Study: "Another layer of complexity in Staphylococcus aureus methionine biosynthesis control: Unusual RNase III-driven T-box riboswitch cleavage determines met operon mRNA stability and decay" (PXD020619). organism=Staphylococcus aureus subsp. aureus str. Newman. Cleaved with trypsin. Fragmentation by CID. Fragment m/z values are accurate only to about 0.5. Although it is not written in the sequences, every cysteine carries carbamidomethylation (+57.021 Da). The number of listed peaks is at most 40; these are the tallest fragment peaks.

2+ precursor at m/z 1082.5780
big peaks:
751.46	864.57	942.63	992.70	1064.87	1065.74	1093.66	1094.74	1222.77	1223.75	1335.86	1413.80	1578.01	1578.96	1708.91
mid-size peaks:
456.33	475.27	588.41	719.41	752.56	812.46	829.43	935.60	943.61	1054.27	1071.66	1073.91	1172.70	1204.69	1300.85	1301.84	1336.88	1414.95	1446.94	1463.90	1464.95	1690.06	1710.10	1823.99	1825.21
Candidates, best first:
- KLVDMNQIETGAIYIQATR, 99%
PTMs: none | Mass error: +2.6 ppm | Bonds covered: 13 of 18 | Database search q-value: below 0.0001 | Measured neutral mass: 2163.141 Da
Fragment ions:
- 1222.77: y11
- 1223.75: y11 13C
- 1335.86: y12
- 1093.66: y10
- 751.46: y6
- 992.70: y9
- 942.63: b8
- 1708.91: y15
- 1578.01: y14
- 1094.74: y10 13C
- 1578.96: y14 13C
- 864.57: y7
- 1413.80: b13
- 1336.88: y12 13C
- 829.43: b7
- 1690.06: b15
- 1172.70: b10
- 1710.10: y15 13C
- 1414.95: b13 13C
- 1463.90: y13
- 1446.94: y13-17
- 1073.91: precursor-18(2+)
- 1300.85: b12
- 1301.84: b12 13C
- 1071.66: b9
- 752.56: y6 13C
- 475.27: y4
- 588.41: y5
- 1464.95: y13 13C
- 1204.69: y11-18
- 1823.99: y16
- 812.46: b7-17
- 456.33: b4
- 943.61: b8 13C
- 935.60: y8